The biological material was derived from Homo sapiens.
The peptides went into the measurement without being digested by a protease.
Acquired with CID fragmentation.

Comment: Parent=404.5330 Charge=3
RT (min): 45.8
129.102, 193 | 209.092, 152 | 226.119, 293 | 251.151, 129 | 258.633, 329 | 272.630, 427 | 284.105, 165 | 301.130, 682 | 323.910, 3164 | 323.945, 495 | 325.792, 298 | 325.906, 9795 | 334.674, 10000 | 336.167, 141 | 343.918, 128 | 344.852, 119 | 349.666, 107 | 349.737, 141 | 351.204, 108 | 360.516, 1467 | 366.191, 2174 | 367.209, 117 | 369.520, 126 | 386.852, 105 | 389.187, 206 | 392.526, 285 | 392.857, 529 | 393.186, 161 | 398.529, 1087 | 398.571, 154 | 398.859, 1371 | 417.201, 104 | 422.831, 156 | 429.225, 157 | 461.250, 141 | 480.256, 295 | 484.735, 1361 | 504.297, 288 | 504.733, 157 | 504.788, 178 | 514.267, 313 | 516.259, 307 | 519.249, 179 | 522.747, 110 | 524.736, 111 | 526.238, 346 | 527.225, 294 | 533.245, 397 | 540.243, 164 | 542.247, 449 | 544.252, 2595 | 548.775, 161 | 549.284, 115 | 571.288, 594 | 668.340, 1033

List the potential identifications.
- DKYHPGYFGK (0.99)

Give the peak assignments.
334.674 → y6 2+
544.252 → b4
366.191 → y9 3+
398.859 → precursor-NH3 3+
484.735 → y8 2+
398.529 → precursor-H2O 3+
668.340 → y6
301.130 → int(YH)
571.288 → y5
272.630 → b4 2+
533.245 → b9 2+
526.238 → b4-H2O
514.267 → y4
516.259 → a4
527.225 → b4-NH3
226.119 → b2-H2O
389.187 → b3-H2O
129.102 → y1-H2O
429.225 → int(KYH)
504.733 → b8 2+
524.736 → b9-NH3 2+
351.204 → y3
349.666 → b6 2+